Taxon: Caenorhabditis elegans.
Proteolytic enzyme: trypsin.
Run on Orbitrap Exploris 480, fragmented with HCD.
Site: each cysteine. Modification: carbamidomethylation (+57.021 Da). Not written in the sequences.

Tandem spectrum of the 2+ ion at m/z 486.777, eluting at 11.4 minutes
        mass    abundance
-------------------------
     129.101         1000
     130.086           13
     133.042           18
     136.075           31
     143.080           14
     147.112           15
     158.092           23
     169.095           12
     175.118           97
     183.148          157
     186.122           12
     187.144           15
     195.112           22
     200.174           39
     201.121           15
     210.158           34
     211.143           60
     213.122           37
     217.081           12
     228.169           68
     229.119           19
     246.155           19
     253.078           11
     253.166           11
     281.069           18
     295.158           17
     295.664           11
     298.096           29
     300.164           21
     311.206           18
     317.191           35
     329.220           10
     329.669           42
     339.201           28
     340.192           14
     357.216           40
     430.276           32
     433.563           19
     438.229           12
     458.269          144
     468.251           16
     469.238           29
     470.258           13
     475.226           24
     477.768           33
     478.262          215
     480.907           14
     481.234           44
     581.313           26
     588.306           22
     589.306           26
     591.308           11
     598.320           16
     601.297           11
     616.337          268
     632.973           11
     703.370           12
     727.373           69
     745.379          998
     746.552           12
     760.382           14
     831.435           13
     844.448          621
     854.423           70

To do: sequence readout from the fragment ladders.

The precursor at m/z 486.777 with charge 2+ has a neutral mass of 971.539 Da.

y series read C-terminus first; origin at water plus a proton (19.018):
y1 175.118: +156.100 = R
y2 246.155: +71.037 = A
y3 317.191: +71.036 = A
y4 430.276: +113.085 = L/I
y(n) 616.337: +186.061 = possibly W, or A + D, or E + G
y(n) 745.379: +129.042 = E
y(n) 844.448: +99.069 = V
Beyond the last y ion, up to the whole peptide (MH+): 128.10 = K

From these steps alone: KVE[gap 186.061]LAAR. Any L could be I.

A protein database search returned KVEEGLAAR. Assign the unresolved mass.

EG weighs 186.064, for the gap of 186.061.
The whole peptide comes to 971.540 Da, against 971.539 measured.

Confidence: 99%
Fragment matches: internal AA (143.080), y1-NH3 (158.092), y1 (175.118), a2 (200.174), b2-H2O (210.158), b2-NH3 (211.143), b2 (228.169), y2 (246.155), y3-NH3 (300.164), y3 (317.191), a3 (329.220), b3-H2O (339.201), y4 (430.276), precursor-H2O++ (477.768), precursor-NH3++ (478.262), y6 (616.337), y7-H2O (727.373), y7 (745.379), y8 (844.448)